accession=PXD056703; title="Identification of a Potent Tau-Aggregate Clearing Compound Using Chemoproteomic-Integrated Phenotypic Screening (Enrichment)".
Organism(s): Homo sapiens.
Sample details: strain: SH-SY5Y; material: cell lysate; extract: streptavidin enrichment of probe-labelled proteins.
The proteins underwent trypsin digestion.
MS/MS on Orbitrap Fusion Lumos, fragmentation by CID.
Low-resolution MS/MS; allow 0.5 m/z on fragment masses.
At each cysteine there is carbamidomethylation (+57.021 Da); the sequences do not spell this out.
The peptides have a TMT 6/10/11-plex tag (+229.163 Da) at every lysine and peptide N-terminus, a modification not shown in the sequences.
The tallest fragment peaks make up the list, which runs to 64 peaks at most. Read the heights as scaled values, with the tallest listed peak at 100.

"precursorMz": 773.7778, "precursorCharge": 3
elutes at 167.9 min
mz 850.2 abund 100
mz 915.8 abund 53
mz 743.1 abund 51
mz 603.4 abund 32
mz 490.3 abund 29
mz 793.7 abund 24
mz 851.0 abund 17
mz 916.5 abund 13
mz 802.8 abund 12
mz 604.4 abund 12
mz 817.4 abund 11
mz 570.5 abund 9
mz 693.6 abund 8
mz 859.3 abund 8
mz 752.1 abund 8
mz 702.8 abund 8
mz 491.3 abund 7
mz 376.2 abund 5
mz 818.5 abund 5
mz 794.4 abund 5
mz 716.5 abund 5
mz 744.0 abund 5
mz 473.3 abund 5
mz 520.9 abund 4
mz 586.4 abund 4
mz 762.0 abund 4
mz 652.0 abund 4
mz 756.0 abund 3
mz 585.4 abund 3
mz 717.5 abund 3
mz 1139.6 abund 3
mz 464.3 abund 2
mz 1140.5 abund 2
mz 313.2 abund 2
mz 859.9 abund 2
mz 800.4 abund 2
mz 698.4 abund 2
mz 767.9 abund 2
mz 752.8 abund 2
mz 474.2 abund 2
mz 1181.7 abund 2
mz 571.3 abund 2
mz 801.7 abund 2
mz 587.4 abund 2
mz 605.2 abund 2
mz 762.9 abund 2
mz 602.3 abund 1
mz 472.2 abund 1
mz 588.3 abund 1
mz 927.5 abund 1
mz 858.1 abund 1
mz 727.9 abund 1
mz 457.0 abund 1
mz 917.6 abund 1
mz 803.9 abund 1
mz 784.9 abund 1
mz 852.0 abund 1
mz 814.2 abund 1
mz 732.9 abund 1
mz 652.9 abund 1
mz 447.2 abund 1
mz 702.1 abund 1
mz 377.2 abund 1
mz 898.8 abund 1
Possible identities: {"N(+0.98)GADPELLVYTVTLINK": "fairly confident"}
Modified residues: deamidation on N1 | Formula: C100[13C]8H177N21[15N]2O32 | Backbone bonds with an ion: 9 of 16 | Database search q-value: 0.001 | From protein: FH1/FH2 domain-containing protein 1 (FHOD1, Q9Y613) | Observed mass: 2318.312 Da
Marked peaks: 376.2 = y1 | 377.2 = y1 iso1 | 490.3 = y2 | 491.3 = y2 iso1 | 520.9 = b8++ | 570.5 = b9++ | 585.4 = y3-H2O | 586.4 = y3-NH3 | 587.4 = y3-NH3 iso1 | 603.4 = y3 | 604.4 = y3 iso1 | 652.0 = b10++ | 693.6 = b11-H2O++ | 702.8 = b11++ | 716.5 = y4 | 717.5 = y4 iso1 | 743.1 = b12-H2O++ | 752.1 = b12++ | 793.7 = b13-H2O++ | 802.8 = b13++ | 817.4 = y5 | 818.5 = y5 iso1 | 850.2 = b14-H2O++ | 859.3 = b14++ | 915.8 = b15++ | 916.5 = y6 | 917.6 = y6 iso1 | 1139.6 = b9 | 1140.5 = b9 iso1